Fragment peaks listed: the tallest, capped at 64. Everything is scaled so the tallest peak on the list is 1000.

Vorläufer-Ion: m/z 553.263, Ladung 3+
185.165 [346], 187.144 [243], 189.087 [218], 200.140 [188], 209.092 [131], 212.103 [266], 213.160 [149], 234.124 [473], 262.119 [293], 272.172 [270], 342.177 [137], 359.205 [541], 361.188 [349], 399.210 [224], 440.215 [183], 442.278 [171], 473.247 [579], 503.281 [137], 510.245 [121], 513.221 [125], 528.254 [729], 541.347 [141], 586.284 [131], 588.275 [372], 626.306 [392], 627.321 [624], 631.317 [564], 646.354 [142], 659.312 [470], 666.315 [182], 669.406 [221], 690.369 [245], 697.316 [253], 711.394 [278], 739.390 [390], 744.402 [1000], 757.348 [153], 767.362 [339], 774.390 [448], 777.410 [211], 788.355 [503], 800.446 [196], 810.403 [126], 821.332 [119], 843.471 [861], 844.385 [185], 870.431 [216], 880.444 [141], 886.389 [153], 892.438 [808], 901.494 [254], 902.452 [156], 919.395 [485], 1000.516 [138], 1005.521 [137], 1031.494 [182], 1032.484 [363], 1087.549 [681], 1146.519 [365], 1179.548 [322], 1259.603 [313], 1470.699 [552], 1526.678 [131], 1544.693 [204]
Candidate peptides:
1. IGNGHFIMEADNPSR [near certain]
Modified residues: none; Calculated monoisotopic mass: 1656.7678 Da; Explained intensity: 27%; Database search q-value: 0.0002; Organism: Saccharomyces cerevisiae
What each peak is:
185.165 [346] unassigned, 187.144 [243] unassigned, 189.087 [218] unassigned, 200.140 [188] unassigned, 209.092 [131] unassigned, 212.103 [266] unassigned, 213.160 [149] unassigned, 234.124 [473] unassigned, 262.119 [293] unassigned, 272.172 [270] unassigned, 342.177 [137] b4, 359.205 [541] y3, 361.188 [349] unassigned, 399.210 [224] unassigned, 440.215 [183] unassigned, 442.278 [171] unassigned, 473.247 [579] y4, 503.281 [137] unassigned, 510.245 [121] unassigned, 513.221 [125] unassigned, 528.254 [729] unassigned, 541.347 [141] unassigned, 586.284 [131] unassigned, 588.275 [372] y5, 626.306 [392] b6, 627.321 [624] unassigned, 631.317 [564] unassigned, 646.354 [142] unassigned, 659.312 [470] y6, 666.315 [182] unassigned, 669.406 [221] unassigned, 690.369 [245] unassigned, 697.316 [253] unassigned, 711.394 [278] a7, 739.390 [390] b7, 744.402 [1000] unassigned, 757.348 [153] unassigned, 767.362 [339] unassigned, 774.390 [448] unassigned, 777.410 [211] unassigned, 788.355 [503] y7, 800.446 [196] unassigned, 810.403 [126] unassigned, 821.332 [119] unassigned, 843.471 [861] unassigned, 844.385 [185] unassigned, 870.431 [216] b8, 880.444 [141] unassigned, 886.389 [153] unassigned, 892.438 [808] unassigned, 901.494 [254] unassigned, 902.452 [156] unassigned, 919.395 [485] y8, 1000.516 [138] unassigned, 1005.521 [137] unassigned, 1031.494 [182] unassigned, 1032.484 [363] y9, 1087.549 [681] unassigned, 1146.519 [365] unassigned, 1179.548 [322] y10, 1259.603 [313] unassigned, 1470.699 [552] unassigned, 1526.678 [131] y14-H2O, 1544.693 [204] y14

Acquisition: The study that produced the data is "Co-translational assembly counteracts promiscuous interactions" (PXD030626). Sample: Saccharomyces cerevisiae. The digest was prepared with trypsin. Instrument of acquisition: Orbitrap Fusion Lumos. Peaks come from MaxQuant's processed lists, in which most multiply charged fragments are given as 1+.